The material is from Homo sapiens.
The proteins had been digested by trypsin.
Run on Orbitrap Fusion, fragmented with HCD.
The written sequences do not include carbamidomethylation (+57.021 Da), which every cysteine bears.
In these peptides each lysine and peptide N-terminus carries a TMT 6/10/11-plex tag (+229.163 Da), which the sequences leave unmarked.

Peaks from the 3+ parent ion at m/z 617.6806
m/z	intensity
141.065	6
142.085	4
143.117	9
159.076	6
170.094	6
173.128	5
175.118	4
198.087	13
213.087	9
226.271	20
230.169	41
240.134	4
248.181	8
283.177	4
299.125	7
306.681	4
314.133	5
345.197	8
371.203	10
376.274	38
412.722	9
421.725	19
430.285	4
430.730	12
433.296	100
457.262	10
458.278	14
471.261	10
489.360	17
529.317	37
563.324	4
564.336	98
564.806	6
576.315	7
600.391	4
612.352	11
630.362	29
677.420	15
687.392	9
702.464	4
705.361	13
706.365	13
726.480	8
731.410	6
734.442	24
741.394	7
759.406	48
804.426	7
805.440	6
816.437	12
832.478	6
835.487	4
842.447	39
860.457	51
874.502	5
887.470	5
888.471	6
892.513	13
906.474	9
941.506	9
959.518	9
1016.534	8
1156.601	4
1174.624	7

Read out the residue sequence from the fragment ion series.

Precursor record: m/z 617.6806 | charge 3+ | neutral mass 1850.020 Da.

y fragments, read from the C-terminus, starting with one water and one proton (19.018):
y1 376.274: +357.256 = K(+229.16)
y2 433.296: +57.022 = G
y3 564.336: +131.040 = M
y4 677.420: +113.084 = L/I
y5 734.442: +57.022 = G
y6 835.487: +101.045 = T
y7 892.513: +57.026 = G
Whole peptide (MH+) minus the last y ion: 958.51 = residues not identified by this step

b ions read from the N-terminal end; the starting point is a proton (1.007):
b1 345.197: +344.190 = D with the terminal +229.16
b2 458.278: +113.081 = L/I
b3 529.317: +71.039 = A
b4 630.362: +101.045 = T
b5 759.406: +129.044 = E
b6 860.457: +101.051 = T
b7 959.518: +99.061 = V
b8 1016.534: +57.016 = G

Calculated mass 1850.022 Da; matched peptide DIATETVGTGIMGK. The mass differences alone cannot distinguish L from I.

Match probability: 99%
Identified fragments: 141.065 internal GT-H2O; 159.076 internal GT; 230.169 intact tag; 345.197 b(1); 376.274 y(1); 430.285 a(2); 433.296 y(2); 458.278 b(2); 529.317 b(3); 564.336 y(3); 612.352 b(4)-H2O; 630.362 b(4); 677.420 y(4); 731.410 a(5); 734.442 y(5); 741.394 b(5)-H2O; 759.406 b(5); 835.487 y(6); 842.447 b(6)-H2O; 860.457 b(6); 874.502 y(7)-H2O; 892.513 y(7); 941.506 b(7)-H2O; 959.518 b(7); 1016.534 b(8); 1156.601 b(10)-H2O; 1174.624 b(10)